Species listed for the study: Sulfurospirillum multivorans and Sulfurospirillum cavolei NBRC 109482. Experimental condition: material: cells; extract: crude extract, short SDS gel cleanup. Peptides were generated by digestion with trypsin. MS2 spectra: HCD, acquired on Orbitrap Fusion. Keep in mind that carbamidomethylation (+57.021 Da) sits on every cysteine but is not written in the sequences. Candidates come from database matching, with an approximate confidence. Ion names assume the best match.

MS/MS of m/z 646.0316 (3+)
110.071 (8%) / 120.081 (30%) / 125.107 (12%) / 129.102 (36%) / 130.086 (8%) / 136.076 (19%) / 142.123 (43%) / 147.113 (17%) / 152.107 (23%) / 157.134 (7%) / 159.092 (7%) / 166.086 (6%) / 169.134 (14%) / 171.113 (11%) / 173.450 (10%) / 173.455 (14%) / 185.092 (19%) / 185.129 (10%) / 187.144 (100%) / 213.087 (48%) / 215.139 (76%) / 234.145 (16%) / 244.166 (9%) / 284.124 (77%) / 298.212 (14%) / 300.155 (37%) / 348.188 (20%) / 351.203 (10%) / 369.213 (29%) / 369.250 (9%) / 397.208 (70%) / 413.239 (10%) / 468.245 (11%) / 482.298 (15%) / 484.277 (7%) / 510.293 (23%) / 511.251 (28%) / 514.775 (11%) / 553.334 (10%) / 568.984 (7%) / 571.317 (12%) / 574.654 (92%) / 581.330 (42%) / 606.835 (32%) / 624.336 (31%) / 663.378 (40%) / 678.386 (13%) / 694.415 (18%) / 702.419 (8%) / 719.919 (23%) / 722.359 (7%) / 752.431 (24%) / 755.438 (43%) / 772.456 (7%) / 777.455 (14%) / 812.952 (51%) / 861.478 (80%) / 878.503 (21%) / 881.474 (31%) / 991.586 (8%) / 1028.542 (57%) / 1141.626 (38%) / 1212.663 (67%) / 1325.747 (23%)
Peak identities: y(1) at 147.113; y(2) at 234.145; y(3) at 348.188; y(4) at 511.251; y(5) at 624.336; y(6) at 752.431; y(7) at 881.474; y(8) at 1028.542; y(8)^2+ at 514.775; y(9) at 1141.626; y(9)^2+ at 571.317; y(10) at 1212.663; y(10)^2+ at 606.835; y(11) at 1325.747; y(11)^2+ at 663.378; y(12)^2+ at 719.919; y(13)^2+ at 755.438; y(14)^2+ at 812.952; y(15)^2+ at 861.478; y(15)^3+ at 574.654; b(2) at 215.139; y(1)-18 at 129.102; y(1)-17 at 130.086; y(3)-17^2+ at 166.086; b(8)-18 at 777.455; a(2) at 187.144; int(AL-28) at 157.134; int(PD-28) at 185.092; int(AL) at 185.129; int(PD) at 213.087; int(PDA) at 284.124; int(ALI) at 298.212; int(DAL) at 300.155; int(ALIA) at 369.250; int(PDAL) at 397.208; int(DALI) at 413.239; int(PDALI) at 510.293; int(PDALIA) at 581.330; imm F at 120.081; imm Y at 136.076
Best hit: LTPDALIALFEKLYNSK, 0.99
Mods: none
Formula: C91H146N20O26
Calculated monoisotopic mass: 1935.0717 Da
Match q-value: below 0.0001
Residues the ladder does not order: L1-T2